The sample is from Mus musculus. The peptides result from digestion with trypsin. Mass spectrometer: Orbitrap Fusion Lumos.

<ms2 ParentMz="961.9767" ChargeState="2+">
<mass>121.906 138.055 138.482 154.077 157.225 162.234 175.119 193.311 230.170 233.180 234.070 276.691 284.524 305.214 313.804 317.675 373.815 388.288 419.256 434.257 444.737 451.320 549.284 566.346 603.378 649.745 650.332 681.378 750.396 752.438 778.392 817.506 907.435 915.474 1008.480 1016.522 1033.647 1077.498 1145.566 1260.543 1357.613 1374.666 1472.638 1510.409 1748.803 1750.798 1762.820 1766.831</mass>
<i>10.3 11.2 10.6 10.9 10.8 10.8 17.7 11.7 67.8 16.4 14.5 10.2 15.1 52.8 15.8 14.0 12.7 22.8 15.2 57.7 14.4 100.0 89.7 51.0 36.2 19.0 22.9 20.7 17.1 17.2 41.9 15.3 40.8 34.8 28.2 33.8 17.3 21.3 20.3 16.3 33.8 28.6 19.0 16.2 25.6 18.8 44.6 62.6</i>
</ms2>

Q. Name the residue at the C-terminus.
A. The residue is lysine (K).

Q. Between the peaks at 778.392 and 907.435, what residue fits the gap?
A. The gap comes to 129.043. The residue that fits is glutamate (E), residue mass 129.043.

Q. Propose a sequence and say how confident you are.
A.
#1 [+304.2071]-EDTQETSFN[+0.9840]DK[+304.2071] (near certain, 99%)

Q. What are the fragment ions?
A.
451.32,y_1
549.28,b_2
434.26,b_1
305.21,cleaved tag
566.35,y_2
778.39,b_4
907.44,b_5
915.47,y_5
1016.52,y_6
1357.61,b_9
1374.67,y_9
1008.48,b_6
650.33,b_3
1077.50,b_7-18
681.38,y_3
1145.57,y_7
1472.64,b_10
750.40,a_4

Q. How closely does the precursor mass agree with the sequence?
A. The theoretical value, m/z 961.9774, yields a relative error of -0.7 ppm.